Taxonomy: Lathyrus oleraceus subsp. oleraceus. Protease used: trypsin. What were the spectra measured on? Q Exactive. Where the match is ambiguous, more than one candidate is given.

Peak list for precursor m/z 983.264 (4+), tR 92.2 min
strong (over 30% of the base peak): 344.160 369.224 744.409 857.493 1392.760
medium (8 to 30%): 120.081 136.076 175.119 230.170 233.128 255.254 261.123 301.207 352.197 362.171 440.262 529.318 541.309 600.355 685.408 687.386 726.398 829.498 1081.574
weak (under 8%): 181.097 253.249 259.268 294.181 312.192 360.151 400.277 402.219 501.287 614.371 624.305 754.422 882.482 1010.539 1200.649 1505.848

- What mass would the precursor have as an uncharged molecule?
  That works out to 3929.027 Da: (m/z − 1.00728) × 4.

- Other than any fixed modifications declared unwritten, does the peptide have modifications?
  Yes, the peptide is modified: a TMT 6/10/11-plex tag on the N-terminus.

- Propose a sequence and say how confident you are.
  [TMT6plex]-AVEASGIPYTYVSSNAFAGYFLPTLAQQNVTAPPR
Chance of being right: 0.99

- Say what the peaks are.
  - 120.081: immonium F
- 136.076: immonium Y
- 175.119: y1+
- 230.170: tag ion
- 233.128: int PY-CO
- 261.123: int PY
- 294.181: int LPT-H2O
- 301.207: b1+
- 312.192: int LPT
- 344.160: int PYT-H2O
- 352.197: y3-NH3+
- 360.151: int SSNA
- 362.171: int PYT
- 369.224: y3+
- 400.277: b2+
- 440.262: y4+
- 529.318: b3+
- 541.309: y5+
- 600.355: b4+
- 624.305: int PYTYV
- 687.386: b5+
- 726.398: b6-H2O+
- 744.409: b6+
- 754.422: y7+
- 829.498: a7+
- 857.493: b7+
- 882.482: y8+
- 1010.539: y9+
- 1081.574: y10+
- 1200.649: b10-H2O+
- 1392.760: y13+
- 1505.848: y14+

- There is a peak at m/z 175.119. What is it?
  At m/z 175.119: y1+, corresponding to the last residue (R), charge 1+.

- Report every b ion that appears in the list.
  b1, b2, b3, b4, b5, b6 and b7.

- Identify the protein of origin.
  Phenylcoumaran benzylic ether reductase Betv6 (KIW84_024590, A0A9D5BCX8, Pisum sativum), residues 139 to 173.